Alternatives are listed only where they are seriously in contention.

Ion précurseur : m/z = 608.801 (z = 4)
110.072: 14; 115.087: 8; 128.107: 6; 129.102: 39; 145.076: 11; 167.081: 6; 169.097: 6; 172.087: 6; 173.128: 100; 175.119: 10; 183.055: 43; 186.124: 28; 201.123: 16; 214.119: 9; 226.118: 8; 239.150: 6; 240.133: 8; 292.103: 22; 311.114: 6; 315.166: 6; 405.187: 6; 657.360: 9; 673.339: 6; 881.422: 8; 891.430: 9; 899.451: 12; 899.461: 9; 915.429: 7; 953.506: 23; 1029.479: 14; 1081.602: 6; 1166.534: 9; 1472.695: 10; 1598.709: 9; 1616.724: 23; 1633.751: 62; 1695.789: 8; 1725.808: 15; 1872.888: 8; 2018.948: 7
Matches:
1. SINVEQKPQNQHNNQNQQQR	99%
Modifications: none; Formula: C97H158N38O36; Calculated monoisotopic mass: 2431.1701 Da; Intensity explained: 55%; Residues the ladder does not order: S1-I2, E5-Q6, P8-Q11, N14-Q15, N16-Q19
Ion assignments: {"y1": 175.119, "y5": 673.339, "y7": 915.429, "y8": 1029.479, "y9": 1166.534, "y13": 1633.751, "y14(2+)": 881.422, "y16": 2018.948, "b2": 201.123, "b3": 315.166, "y13-NH3": 1616.724, "y15-NH3": 1872.888, "a2": 173.128, "int. NV-CO": 186.124, "int. NV": 214.119, "int. PQ": 226.118, "imm(H)": 110.072}

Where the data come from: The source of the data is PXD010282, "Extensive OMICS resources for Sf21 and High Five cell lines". Organisms in this study: Spodoptera frugiperda and Trichoplusia ni. Sample conditions: strain: Sf21; material: cells; extract: tryptic peptides, high pH reversed-phase prefractionated; method: MaxQuant Andromeda peak list, HCD FTMS. Proteins were proteolysed with trypsin. These are deconvoluted peaks, so an ion of higher charge, the precursor included, can appear at its 1+ m/z.